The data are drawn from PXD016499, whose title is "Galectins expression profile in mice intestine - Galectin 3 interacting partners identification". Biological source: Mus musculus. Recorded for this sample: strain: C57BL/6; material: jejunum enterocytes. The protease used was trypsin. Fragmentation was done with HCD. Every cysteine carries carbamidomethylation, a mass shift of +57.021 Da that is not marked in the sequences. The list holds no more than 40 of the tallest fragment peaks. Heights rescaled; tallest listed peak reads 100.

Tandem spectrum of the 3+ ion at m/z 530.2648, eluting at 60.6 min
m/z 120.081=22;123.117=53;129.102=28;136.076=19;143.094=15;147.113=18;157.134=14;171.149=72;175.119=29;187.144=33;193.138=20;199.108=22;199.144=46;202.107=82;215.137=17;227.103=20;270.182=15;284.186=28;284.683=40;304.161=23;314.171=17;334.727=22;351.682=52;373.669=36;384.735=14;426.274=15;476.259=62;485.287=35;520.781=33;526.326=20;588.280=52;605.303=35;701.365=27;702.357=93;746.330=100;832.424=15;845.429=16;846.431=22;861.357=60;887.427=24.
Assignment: KECGILADPEGPFR - high
Elemental formula: C69H109N19O22S | Calculated monoisotopic mass: 1587.7715 Da | Error: +0.7 ppm | Intensity explained: 29% | Source protein: Mucin-2 (Fcgbp, E9Q9C6) | Location: 647-660 | Order taken from the database: K1-I5, A7-D8, G11-F13
Ions assigned: y_1 +R 175.119 | y_4 +GPF 476.259 | y_5 +E 605.303 | y_6 +P 702.357 | y_6++ 351.682 | b_5 588.280 | b_6 +L 701.365 | b_8 +AD 887.427 | immonium F 120.081